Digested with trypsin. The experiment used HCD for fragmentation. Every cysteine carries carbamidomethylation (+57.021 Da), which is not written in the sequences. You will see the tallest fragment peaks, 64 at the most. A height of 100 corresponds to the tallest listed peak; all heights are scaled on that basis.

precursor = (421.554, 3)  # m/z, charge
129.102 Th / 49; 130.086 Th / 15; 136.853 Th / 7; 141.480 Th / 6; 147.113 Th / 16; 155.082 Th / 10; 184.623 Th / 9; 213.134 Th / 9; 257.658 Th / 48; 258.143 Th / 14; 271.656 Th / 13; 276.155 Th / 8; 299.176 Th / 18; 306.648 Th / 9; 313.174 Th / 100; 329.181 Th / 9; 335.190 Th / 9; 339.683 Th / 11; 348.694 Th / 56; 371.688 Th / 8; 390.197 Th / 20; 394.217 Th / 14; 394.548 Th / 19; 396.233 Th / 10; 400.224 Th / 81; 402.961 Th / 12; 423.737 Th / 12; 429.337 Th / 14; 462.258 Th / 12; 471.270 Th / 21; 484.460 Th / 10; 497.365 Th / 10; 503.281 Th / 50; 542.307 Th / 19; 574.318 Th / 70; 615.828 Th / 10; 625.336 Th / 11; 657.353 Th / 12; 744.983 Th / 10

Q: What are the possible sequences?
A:
* RKGEAM[Oxidation]ALNEK (95%)
* RKGESMALNEK (5%)
Another sequence also explains some of the peaks.

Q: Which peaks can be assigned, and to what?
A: 129.102 y1-H2O | 130.086 y1-NH3 | 147.113 y1 | 258.143 y2-H2O | 271.656 b5²⁺ | 276.155 y2 | 371.688 b7-H2O²⁺ | 390.197 y3 | 400.224 precursor-CH4SO³⁺ | 471.270 b4 | 503.281 y4 | 542.307 b5 | 574.318 y5 | 625.336 b6-CH4SO | 657.353 y6-CH4SO